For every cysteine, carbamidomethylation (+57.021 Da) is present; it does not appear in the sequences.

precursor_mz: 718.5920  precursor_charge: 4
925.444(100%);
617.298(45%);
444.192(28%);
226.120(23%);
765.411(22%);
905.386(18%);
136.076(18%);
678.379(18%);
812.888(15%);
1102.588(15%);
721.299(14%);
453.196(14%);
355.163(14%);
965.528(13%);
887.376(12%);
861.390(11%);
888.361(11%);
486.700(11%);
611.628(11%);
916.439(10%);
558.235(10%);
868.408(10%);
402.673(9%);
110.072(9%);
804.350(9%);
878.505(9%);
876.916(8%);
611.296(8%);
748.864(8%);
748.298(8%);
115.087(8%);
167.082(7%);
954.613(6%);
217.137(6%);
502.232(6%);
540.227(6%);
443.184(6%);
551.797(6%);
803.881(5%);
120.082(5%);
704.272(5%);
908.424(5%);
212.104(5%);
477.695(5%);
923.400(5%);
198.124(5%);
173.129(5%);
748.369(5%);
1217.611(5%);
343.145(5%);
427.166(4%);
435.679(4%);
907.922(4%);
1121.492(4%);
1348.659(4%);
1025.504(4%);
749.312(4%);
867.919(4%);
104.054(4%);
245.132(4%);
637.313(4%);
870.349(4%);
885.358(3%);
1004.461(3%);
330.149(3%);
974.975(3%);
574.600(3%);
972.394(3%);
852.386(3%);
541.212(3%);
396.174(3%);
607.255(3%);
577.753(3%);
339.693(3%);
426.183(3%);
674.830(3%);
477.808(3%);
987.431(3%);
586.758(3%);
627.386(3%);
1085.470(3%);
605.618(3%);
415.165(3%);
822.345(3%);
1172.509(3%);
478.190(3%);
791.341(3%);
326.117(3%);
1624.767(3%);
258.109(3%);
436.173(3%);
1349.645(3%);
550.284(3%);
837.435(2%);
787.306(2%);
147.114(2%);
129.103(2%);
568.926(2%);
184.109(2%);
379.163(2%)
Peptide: NPMTNYTTVPQEFMDHSISPFMRK [very strong, 98%]
PTMs: none
Molecular formula: C126H191N33O38S3
Calculated mass: 2870.3190 Da
Precursor error: +6.9 ppm
Matched intensity: 70%
Backbone bonds with an ion: 19 of 23
Protein match: Sulfotransferase 1A1 (SULT1A1, P50225)
Location: 235-258
Protein's organism: Homo sapiens
Order not shown by the fragments: N1-P2, P20-R23
What each peak is: 104.054: Imm-M, 110.072: Imm-H, 120.082: Imm-F, 129.103: y1-H2O, 136.076: Imm-Y, 147.114: y1, 184.109: a2, 198.124: int PQ-CO, 212.104: b2, 226.120: int PQ, 258.109: int QE, 326.117: b3-NH3, 330.149: int PMT, 339.693: y5++, 343.145: b3, 355.163: int PQE, 379.163: int TNY, 426.183: b4-H2O, 427.166: b4-NH3, 444.192: b4, 502.232: int PQEF, 540.227: b5-H2O, 541.212: b5-NH3, 551.797: y9++, 558.235: b5, 607.255: int PMTNY, 617.298: y15+++, 674.830: y11++, 678.379: y5, 704.272: b6-NH3, 721.299: b6, 748.298: int PQEFMD, 748.369: y12++, 748.864: y12++ iso1, 765.411: y6, 803.881: y13-H2O++, 812.888: y13++, 822.345: b7, 867.919: y14-H2O++, 868.408: y14-NH3++, 876.916: y14++, 878.505: y7, 905.386: b8-H2O, 916.439: y15-H2O++, 923.400: b8, 925.444: y15++, 965.528: y8, 974.975: y16++, 1004.461: b9-H2O, 1025.504: y17++, 1102.588: y9, 1217.611: y10, 1348.659: y11, 1624.767: y13

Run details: Taxon: Homo sapiens. The peptides come from proteins digested with trypsin. Precursor fragmentation: HCD.